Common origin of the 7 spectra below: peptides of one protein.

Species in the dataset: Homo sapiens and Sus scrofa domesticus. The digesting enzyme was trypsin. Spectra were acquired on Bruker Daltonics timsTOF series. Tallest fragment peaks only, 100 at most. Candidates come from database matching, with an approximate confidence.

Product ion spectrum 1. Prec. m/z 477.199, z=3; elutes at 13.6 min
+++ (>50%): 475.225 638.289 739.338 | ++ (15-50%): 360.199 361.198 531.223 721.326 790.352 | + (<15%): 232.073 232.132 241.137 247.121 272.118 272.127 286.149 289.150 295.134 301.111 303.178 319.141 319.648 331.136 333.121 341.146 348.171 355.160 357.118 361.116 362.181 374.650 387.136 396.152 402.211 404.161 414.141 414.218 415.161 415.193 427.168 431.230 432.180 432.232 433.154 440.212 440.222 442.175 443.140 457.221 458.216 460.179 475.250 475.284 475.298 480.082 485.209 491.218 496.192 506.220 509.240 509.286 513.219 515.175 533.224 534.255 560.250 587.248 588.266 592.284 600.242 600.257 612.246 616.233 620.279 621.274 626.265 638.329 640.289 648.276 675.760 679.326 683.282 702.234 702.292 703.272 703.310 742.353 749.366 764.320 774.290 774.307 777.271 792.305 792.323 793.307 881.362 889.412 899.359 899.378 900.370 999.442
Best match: AEAC(cam)VC(cam)TYN(deam)GQR 99%
Assignments: int AC(cam) at 232.07 | b3 at 272.13 | y2-17 at 286.15 | y2 at 303.18 | y5^2+ at 319.65 | y3 at 360.20 | int EAC(cam) at 361.12 | b4-18 at 414.14 | y4 at 475.23 | b5 at 531.22 | y5 at 638.29 | y6-18 at 721.33 | y6 at 739.34 | b7-18 at 774.29 | b7 at 792.31 | y7-18 at 881.36

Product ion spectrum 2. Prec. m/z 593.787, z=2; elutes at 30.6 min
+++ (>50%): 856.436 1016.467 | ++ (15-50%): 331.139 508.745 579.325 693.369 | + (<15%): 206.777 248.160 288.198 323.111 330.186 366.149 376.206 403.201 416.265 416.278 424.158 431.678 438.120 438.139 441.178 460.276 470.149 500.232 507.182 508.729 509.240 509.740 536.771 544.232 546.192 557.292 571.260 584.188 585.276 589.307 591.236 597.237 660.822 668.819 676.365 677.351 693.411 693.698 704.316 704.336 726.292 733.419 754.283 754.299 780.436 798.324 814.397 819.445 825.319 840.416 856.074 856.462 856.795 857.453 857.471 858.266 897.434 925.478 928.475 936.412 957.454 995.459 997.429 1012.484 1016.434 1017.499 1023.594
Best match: GLC(cam)YNYQIR 99%
Assignments: y2 at 288.20 | b3 at 331.14 | y3 at 416.27 | int YNY at 441.18 | y7^2+ at 508.73 | y4 at 579.33 | prec-17^2+ at 585.28 | y5 at 693.37 | b6-17 at 754.28 | y6 at 856.44 | y7 at 1016.47

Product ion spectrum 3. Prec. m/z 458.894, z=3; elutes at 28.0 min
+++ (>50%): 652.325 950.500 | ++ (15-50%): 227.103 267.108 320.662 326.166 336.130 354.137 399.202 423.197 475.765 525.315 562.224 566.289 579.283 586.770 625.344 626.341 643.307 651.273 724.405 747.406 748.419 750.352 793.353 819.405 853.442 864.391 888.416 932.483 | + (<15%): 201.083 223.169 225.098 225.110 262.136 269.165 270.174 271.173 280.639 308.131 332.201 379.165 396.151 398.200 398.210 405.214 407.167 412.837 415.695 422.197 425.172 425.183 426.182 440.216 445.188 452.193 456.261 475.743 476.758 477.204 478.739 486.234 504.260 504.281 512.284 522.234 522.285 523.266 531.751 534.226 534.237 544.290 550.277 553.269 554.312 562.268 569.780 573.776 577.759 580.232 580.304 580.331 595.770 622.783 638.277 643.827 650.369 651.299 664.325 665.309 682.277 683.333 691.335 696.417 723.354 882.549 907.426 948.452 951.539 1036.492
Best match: AESHPEVNIEHL 99%
Assignments: y2 at 269.17 | y3 at 398.20 | b4-18 at 407.17 | b4 at 425.18 | int PEVN at 440.22 | y8^2+ at 475.74 | b5 at 522.23 | y9^2+ at 544.29 | y10-17^2+ at 579.28 | y5 at 625.34 | y11-18^2+ at 643.31 | b6 at 651.27 | y11^2+ at 652.33 | y6 at 724.41 | b7 at 750.35 | y7 at 853.44 | b8 at 864.39 | y8-18 at 932.48 | y8 at 950.50

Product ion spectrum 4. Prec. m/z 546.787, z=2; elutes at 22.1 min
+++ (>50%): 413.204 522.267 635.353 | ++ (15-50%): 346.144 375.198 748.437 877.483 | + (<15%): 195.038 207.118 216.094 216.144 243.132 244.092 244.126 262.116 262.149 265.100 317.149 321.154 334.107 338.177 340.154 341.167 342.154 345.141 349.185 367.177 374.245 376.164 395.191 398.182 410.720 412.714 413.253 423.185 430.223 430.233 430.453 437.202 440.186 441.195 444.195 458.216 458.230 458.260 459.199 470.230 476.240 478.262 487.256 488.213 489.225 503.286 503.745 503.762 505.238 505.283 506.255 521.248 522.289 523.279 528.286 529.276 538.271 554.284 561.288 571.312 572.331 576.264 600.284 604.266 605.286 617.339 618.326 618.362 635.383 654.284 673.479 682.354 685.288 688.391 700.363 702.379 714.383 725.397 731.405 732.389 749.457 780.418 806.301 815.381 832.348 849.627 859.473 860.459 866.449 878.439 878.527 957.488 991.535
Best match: TNEIIFNNK 99%
Assignments: b2 at 216.09 | int EI at 243.13 | int NE at 244.09 | y2-17 at 244.13 | a3 at 317.15 | b3 at 345.14 | int IIF at 374.25 | y3 at 375.20 | int FNN at 376.16 | y7-18^2+ at 430.23 | b4-17 at 441.20 | b4 at 458.23 | y8-18^2+ at 487.26 | int EIIF at 503.29 | y4-17 at 505.24 | y4 at 522.27 | prec-17^2+ at 538.27 | b5-17 at 554.28 | b5 at 571.31 | y5-17 at 618.33 | y5 at 635.35 | b6-18 at 700.36 | y6-17 at 731.41 | y6 at 748.44 | b7-17 at 815.38 | y7-18 at 859.47 | y7-17 at 860.46 | y7 at 877.48 | y8 at 991.54

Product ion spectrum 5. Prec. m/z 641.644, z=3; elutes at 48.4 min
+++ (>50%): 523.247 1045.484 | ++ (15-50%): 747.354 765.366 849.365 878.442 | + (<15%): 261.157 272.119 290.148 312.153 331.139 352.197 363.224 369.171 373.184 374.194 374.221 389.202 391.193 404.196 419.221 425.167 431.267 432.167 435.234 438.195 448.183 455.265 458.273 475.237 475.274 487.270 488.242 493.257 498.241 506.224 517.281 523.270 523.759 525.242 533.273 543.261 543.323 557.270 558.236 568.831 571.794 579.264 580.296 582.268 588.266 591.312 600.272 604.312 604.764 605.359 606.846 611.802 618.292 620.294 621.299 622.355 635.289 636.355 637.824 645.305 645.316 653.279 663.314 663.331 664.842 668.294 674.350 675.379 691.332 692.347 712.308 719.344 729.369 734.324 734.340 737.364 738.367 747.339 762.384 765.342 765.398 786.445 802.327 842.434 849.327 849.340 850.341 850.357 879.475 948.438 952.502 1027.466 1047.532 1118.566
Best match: ITC(cam)SVGFIPVDGC(cam)IC(cam)PK 99%
Assignments: y3 at 404.20 | y4 at 517.28 | y9^2+ at 523.25 | b5-18 at 543.26 | b6-18 at 600.27 | b6 at 618.29 | y6 at 734.34 | a7 at 737.36 | b7-18 at 747.35 | b7 at 765.37 | y7 at 849.37 | b8 at 878.44 | y8 at 948.44 | y9-18 at 1027.47 | y9 at 1045.48

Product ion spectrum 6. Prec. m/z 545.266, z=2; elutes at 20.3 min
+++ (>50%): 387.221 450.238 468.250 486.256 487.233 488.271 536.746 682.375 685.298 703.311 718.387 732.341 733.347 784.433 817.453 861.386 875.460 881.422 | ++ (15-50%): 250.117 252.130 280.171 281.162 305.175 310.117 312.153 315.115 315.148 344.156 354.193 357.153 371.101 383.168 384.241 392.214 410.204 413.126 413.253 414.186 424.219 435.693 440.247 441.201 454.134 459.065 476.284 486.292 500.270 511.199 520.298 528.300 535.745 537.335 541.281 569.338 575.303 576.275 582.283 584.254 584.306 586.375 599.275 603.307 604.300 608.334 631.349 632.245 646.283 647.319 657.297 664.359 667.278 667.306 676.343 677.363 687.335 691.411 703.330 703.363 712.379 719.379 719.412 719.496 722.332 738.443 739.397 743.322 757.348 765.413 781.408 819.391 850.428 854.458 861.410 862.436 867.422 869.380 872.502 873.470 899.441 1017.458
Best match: GC(cam)PVTSTPVTA 99%
Assignments: b3 at 315.12 | y4 at 387.22 | b4 at 414.19 | y5 at 488.27 | prec-17^2+ at 536.75 | y6 at 575.30 | b6-18 at 584.25 | y7 at 676.34 | b7-18 at 685.30 | b7 at 703.31 | y9-18 at 854.46 | b9-18 at 881.42 | b9 at 899.44

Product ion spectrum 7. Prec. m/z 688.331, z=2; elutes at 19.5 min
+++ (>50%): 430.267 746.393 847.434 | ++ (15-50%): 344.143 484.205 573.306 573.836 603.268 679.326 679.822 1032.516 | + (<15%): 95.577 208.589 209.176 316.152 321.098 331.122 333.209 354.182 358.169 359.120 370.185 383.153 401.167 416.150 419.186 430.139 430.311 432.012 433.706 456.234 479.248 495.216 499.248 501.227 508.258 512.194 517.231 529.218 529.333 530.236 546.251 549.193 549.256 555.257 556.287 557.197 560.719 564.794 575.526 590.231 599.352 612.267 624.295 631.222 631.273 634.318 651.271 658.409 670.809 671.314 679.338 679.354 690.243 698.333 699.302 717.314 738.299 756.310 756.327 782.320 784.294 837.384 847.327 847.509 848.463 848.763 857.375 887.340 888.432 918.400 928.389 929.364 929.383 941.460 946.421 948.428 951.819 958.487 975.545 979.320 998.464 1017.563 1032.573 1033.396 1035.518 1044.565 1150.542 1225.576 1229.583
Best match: DDIGQTGC(cam)VPVSK 99%
Assignments: a3 at 316.15 | y3 at 333.21 | b3 at 344.14 | b4-18 at 383.15 | b4 at 401.17 | y4 at 430.27 | y9-18^2+ at 479.25 | a5 at 501.23 | b5-17 at 512.19 | b5 at 529.22 | y5 at 529.33 | y11-17^2+ at 564.79 | y11^2+ at 573.31 | b6-18 at 612.27 | prec-18^2+ at 679.33 | prec-17^2+ at 679.82 | y7 at 746.39 | b8 at 847.33 | y8 at 847.43 | b9-18 at 928.39 | b9-17 at 929.36 | y10 at 1032.52

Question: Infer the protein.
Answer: Mucin-5AC (MUC5AC, P98088, Homo sapiens).